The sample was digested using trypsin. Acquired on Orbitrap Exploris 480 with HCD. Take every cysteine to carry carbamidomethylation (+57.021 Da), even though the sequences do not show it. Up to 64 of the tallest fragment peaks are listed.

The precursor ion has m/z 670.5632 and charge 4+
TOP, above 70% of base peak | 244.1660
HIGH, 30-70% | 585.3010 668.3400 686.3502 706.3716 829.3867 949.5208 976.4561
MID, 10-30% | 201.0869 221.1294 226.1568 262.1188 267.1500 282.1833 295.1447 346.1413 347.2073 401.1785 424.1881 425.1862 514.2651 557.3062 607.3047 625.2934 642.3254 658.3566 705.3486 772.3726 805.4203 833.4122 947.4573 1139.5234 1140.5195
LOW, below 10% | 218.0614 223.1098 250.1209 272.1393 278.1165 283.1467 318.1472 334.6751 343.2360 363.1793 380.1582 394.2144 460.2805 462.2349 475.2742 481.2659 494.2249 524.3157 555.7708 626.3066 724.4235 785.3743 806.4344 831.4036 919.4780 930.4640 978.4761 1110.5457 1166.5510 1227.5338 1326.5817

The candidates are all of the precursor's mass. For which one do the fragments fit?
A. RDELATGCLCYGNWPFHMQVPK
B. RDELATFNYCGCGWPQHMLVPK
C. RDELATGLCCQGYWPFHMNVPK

B. Counting the matched b and y ions gives 8 for A, 15 for B and 7 for C.

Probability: 0.99
Matched peaks: y2 at 244.1660, y3 at 343.2360, y6 at 724.4235, y8 at 949.5208, y8 2+ at 475.2742, y12 2+ at 705.3486, y13 2+ at 785.3743, b2 at 272.1393, b3 at 401.1785, b4 at 514.2651, b5 at 585.3010, b6 at 686.3502, b7 at 833.4122, b8 at 947.4573, b9 at 1110.5457, b9 2+ at 555.7708, y2-H2O at 226.1568, b6-H2O at 668.3400, b6-H2O 2+ at 334.6751, a5 at 557.3062, a6 at 658.3566, a7 at 805.4203, internal-CG at 218.0614, internal-NY-CO at 250.1209, internal-FN at 262.1188, internal-NY at 278.1165, internal-PQH at 363.1793, internal-FNY at 425.1862, internal-PQHML at 607.3047, internal-PQHMLV at 706.3716